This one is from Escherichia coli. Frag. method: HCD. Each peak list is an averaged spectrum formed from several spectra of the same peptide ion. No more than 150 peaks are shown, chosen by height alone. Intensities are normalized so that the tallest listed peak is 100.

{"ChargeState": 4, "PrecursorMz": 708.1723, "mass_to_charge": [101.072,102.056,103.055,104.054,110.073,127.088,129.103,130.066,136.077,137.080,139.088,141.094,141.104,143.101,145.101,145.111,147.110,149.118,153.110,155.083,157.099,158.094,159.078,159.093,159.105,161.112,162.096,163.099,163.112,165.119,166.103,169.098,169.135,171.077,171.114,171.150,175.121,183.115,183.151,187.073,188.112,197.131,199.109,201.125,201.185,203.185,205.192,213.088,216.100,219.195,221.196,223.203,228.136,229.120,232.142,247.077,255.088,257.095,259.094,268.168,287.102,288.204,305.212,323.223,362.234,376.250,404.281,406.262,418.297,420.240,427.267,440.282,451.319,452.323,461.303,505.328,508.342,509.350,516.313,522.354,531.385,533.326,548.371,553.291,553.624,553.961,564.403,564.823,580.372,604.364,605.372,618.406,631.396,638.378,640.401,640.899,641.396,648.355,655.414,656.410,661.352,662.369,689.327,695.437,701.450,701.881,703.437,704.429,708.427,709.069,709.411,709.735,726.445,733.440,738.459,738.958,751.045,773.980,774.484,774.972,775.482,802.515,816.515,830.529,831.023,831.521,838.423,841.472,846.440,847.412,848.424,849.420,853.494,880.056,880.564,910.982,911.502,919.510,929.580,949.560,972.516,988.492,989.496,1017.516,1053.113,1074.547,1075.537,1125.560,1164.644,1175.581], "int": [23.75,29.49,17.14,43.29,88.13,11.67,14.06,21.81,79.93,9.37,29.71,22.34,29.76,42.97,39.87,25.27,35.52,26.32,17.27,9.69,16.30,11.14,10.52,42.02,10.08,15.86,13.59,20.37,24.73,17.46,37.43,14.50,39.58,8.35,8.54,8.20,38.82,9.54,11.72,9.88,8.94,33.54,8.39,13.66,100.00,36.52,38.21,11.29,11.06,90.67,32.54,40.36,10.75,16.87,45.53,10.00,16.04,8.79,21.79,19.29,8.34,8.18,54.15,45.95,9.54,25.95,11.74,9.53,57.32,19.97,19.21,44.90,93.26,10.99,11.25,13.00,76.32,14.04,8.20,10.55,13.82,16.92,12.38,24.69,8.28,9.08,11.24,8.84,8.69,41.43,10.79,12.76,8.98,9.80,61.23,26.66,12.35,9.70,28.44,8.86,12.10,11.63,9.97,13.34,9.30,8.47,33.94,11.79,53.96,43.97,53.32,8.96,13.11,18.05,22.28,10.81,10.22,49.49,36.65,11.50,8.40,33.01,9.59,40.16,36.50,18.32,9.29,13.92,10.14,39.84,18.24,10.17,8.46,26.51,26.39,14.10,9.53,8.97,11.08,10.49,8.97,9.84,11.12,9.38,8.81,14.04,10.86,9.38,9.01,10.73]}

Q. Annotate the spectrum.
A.
mz,ion
451.319,y1 +K(+304.21)
508.342,y2 +G
655.414,y3 +F
726.445,y4 +A
841.472,y5 +D
972.516,y6 +M
406.262,b1 +(+304.21)-T
505.328,b2 +V
618.406,b3 +I
733.440,b4 +N(+0.98)
640.401,b6++ +NK(+304.21)
738.459,b8++ +PV
773.980,b9++ +A
830.529,b10++ +L
880.056,b11++ +V
929.580,b12++ +V
638.378,y3-NH3
708.427,y4-H2O
631.396,b6-H2O++
104.054,immonium M
305.212,tag ion
452.323,y1 iso1
509.350,y2 iso1
640.899,b6++ iso1
641.396,b6++ iso2
656.410,y3 iso1
738.958,b8++ iso1
774.484,b9++ iso1
774.972,b9++ iso2
775.482,b9++ iso3
831.023,b10++ iso1
831.521,b10++ iso2
880.564,b11++ iso1

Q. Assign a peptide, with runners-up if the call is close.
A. (+304.21)-TVIN(+0.98)NK(+304.21)PVALVVMDAFGK(+304.21)
Confidence in the match: fairly high, 95%
Not ruled out: none close

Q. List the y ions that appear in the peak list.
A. y1, y2, y3, y4, y5 and y6.

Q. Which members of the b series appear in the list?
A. b1, b2, b3, b4, b6, b8, b9, b10, b11 and b12.

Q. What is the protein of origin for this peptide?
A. D-alanyl-D-alanine endopeptidase (pbpG, P0AFI5), residues 246 to 263.

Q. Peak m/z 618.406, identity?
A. Peak m/z 618.406 -> b3: the first 3 residues (TVI), charge 1+.